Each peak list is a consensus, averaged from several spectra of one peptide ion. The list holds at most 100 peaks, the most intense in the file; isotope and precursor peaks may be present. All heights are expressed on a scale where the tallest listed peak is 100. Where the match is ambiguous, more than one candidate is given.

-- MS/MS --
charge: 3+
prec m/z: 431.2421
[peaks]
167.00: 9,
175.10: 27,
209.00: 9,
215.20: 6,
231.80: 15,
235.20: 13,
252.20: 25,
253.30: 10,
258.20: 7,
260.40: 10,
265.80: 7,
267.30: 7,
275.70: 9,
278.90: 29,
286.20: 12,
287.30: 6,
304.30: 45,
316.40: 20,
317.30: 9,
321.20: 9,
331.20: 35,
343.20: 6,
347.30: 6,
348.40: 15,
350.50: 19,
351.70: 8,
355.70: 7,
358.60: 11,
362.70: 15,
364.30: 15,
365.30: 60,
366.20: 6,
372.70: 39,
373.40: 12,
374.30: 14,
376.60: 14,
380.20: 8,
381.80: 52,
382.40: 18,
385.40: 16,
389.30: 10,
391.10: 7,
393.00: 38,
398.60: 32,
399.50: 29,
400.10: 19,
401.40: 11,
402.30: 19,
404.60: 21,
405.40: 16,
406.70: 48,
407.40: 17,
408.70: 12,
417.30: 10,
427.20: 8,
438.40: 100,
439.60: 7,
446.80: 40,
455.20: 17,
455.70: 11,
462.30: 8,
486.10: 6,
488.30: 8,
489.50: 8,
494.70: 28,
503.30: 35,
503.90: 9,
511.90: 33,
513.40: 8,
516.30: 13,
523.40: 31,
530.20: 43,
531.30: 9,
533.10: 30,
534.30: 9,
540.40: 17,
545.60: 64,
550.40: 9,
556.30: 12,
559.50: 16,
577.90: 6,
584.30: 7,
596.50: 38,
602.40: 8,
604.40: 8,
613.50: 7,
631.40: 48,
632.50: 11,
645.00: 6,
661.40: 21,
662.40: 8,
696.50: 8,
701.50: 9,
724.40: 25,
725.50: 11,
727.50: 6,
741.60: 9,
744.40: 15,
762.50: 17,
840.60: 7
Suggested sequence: NHIPAQTLIER, secure, 99%
Modified residues: none; Chemical formula: C56H94N18O17; Explained intensity: 34%
Explained peaks: 175.10 y1, 231.80 b4 2+, 252.20 b2, 258.20 b5-H2O 2+, 265.80 y4 2+, 267.30 b5 2+, 304.30 y2, 316.40 y5 2+, 331.20 b6 2+, 347.30 b3-H2O, 365.30 b3, 366.20 b3 isotope, 380.20 y6 2+, 381.80 b7 2+, 417.30 y3, 438.40 b8 2+, 462.30 b4, 530.20 y4, 531.30 y4 isotope, 559.50 b10 2+, 631.40 y5, 632.50 y5 isotope, 661.40 b6, 662.40 b6 isotope, 762.50 b7

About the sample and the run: The material is from Escherichia coli. Peptides were fragmented with CID. MS2 resolution: low (0.5 m/z tolerance).